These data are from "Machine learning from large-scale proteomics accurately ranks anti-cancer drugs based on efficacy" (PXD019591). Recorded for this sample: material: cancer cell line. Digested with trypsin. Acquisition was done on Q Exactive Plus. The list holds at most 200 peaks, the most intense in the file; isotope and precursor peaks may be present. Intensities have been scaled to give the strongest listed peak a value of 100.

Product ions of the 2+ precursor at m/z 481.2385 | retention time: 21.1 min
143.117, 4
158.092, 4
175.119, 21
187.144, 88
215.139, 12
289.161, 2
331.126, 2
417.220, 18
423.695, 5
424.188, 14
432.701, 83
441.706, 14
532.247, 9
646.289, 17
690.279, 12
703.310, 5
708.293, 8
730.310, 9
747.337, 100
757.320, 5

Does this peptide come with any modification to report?
None to report.

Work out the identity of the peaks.
747.337  y6+
187.144  a2+
175.119  y1+
417.220  y3+
646.289  y5+
215.139  b2+
532.247  y4+
730.310  y6-NH3+
158.092  y1-NH3+
289.161  y2+
331.126  internal TND

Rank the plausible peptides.
TITNDQNR (near certain)

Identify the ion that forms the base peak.
At m/z 747.337 the ion is y6+, which denotes the last 6 residues (TNDQNR), charge 1+.

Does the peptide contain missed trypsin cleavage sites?
No missed sites.